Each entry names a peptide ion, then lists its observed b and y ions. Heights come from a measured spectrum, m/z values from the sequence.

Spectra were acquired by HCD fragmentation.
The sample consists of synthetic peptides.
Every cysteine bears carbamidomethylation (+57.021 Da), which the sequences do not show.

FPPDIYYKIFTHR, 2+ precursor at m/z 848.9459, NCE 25
175.119 22 <y1>
245.128 36 <b2>
457.208 10 <b4>
570.292 16 <b5>
620.846 12 <y9²⁺>
673.378 19 <y5>
726.885 36 <y11²⁺>
775.412 100 <y12²⁺>
801.473 11 <y6>
964.536 21 <y7>
1127.600 18 <y8>
1452.763 72 <y11>

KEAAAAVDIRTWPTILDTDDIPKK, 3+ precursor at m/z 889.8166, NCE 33
147.113 7 <y1>
258.145 11 <b2>
275.208 8 <y2>
329.182 8 <b3>
372.261 100 <y3>
400.219 9 <b4>
471.256 7 <b5>
485.345 18 <y4>
542.293 9 <b6>
600.372 12 <y5>
641.362 6 <b7>
756.389 16 <b8>
812.446 7 <b15²⁺>
816.446 10 <y7>
869.473 6 <b9>
926.502 9 <b17²⁺>
931.473 5 <y8>
956.531 33 <y16²⁺>
1014.044 7 <y17²⁺>
1063.578 8 <y18²⁺>
1092.053 16 <b20²⁺>
1099.097 13 <y19²⁺>
1134.615 14 <y20²⁺>
1170.134 12 <y21²⁺>
1205.652 16 <y22²⁺>
1270.174 9 <y23²⁺>
1312.701 6 <b12>

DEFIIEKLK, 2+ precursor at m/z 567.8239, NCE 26
147.113 14 <y1>
245.077 83 <b2>
260.197 7 <y2>
315.713 1 <y5²⁺>
372.255 2 <y6²⁺>
388.292 15 <y3>
392.145 73 <b3>
438.229 1 <b7²⁺>
445.789 74 <y7²⁺>
505.229 27 <b4>
510.310 20 <y8²⁺>
517.334 31 <y4>
618.313 7 <b5>
630.419 100 <y5>
743.503 63 <y6>
747.356 5 <b6>
875.451 2 <b7>
890.571 51 <y7>
988.535 10 <b8>

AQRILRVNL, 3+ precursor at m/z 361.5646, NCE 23
132.102 7 <y1>
178.606 1 <b3²⁺>
200.103 1 <b2>
235.148 1 <b4²⁺>
246.145 1 <y2>
356.204 2 <b3>
369.740 6 <b6²⁺>
419.275 5 <b7²⁺>
442.295 9 <y7²⁺>
469.288 2 <b4>
476.296 100 <b8²⁺>
501.314 4 <y4>
506.325 21 <y8²⁺>
614.398 4 <y5>
727.482 1 <y6>

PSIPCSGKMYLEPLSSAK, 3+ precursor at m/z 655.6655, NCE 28
147.113 16 <y1>
185.092 23 <b2>
298.176 11 <b3>
392.214 3 <y4>
602.351 19 <y6>
705.869 4 <y13²⁺>
731.393 8 <y7>
785.884 5 <y14²⁺>
834.410 100 <y15²⁺>
844.477 9 <y8>
874.423 4 <b16²⁺>
890.952 9 <y16²⁺>
934.468 9 <y17²⁺>
1007.541 7 <y9>
1138.581 9 <y10>

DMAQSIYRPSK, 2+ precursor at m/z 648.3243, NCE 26
147.113 21 <y1>
247.075 55 <b2>
318.112 31 <b3>
331.198 25 <y3>
446.170 17 <b4>
487.299 19 <y4>
489.772 31 <y8²⁺>
525.291 75 <y9²⁺>
533.202 19 <b5>
590.811 43 <y10²⁺>
650.362 64 <y5>
763.446 34 <y6>
850.478 100 <y7>
965.451 24 <b8>
978.537 38 <y8>
1049.574 29 <y9>

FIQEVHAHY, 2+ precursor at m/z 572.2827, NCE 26
182.081 20 <y1>
261.160 32 <b2>
319.140 10 <y2>
389.218 14 <b3>
390.177 9 <y3>
442.206 48 <y7²⁺>
481.746 47 <b8²⁺>
498.749 25 <y8²⁺>
518.261 11 <b4>
527.236 25 <y4>
617.329 5 <b5>
626.305 20 <y5>
754.388 5 <b6>
755.347 43 <y6>
825.425 4 <b7>
883.406 100 <y7>
962.484 12 <b8>
996.490 5 <y8>

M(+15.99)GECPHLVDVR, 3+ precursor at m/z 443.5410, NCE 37
175.119 16 <y1>
205.064 1 <b2>
274.187 100 <y2>
334.107 1 <b3>
369.716 8 <y6²⁺>
389.214 7 <y3>
418.243 4 <y7²⁺>
488.283 11 <y4>
498.258 2 <y8²⁺>
591.190 4 <b5>
601.367 20 <y5>
738.426 8 <y6>
835.478 8 <y7>

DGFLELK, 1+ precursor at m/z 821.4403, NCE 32
260.197 59 <y2>
320.124 60 <b3>
389.239 42 <y3>
433.208 37 <b4>
562.251 100 <b5>
675.335 16 <b6>
706.413 63 <y6>

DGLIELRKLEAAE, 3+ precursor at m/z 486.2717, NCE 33
148.060 61 <y1>
173.056 16 <b2>
219.098 20 <y2>
286.140 19 <b3>
290.135 3 <y3>
399.224 3 <b4>
399.229 3 <b7²⁺>
465.274 15 <y8²⁺>
529.796 31 <y9²⁺>
586.338 100 <y10²⁺>
619.859 2 <b11²⁺>
642.880 20 <y11²⁺>
671.390 17 <y12²⁺>
816.457 2 <y7>
929.541 5 <y8>
1058.584 5 <y9>

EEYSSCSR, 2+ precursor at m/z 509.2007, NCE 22
175.119 4 <y1>
259.092 32 <b2>
262.151 12 <y2>
380.158 61 <y6²⁺>
422.182 33 <y3>
509.214 100 <y4>
596.246 75 <y5>
759.309 56 <y6>

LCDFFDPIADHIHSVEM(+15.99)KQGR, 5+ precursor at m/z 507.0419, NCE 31
175.119 14 <y1>
232.140 7 <y2>
274.122 36 <b2>
318.168 23 <y5²⁺>
360.199 37 <y3>
389.149 79 <b3>
446.563 19 <y11³⁺>
475.740 22 <y8²⁺>
484.905 17 <y12³⁺>
488.294 19 <y4>
508.584 84 <y13³⁺>
536.217 70 <b4>
544.269 40 <y9²⁺>
546.279 61 <y14³⁺>
578.630 100 <y15³⁺>
600.811 15 <y10²⁺>
616.972 14 <y16³⁺>
635.329 14 <y5>
669.341 26 <y11²⁺>
683.286 21 <b5>
726.854 20 <y12²⁺>
762.373 73 <y13²⁺>
764.372 16 <y6>
798.313 29 <b6>
818.915 21 <y14²⁺>
867.441 7 <y15²⁺>
950.472 13 <y8>
1087.531 11 <y9>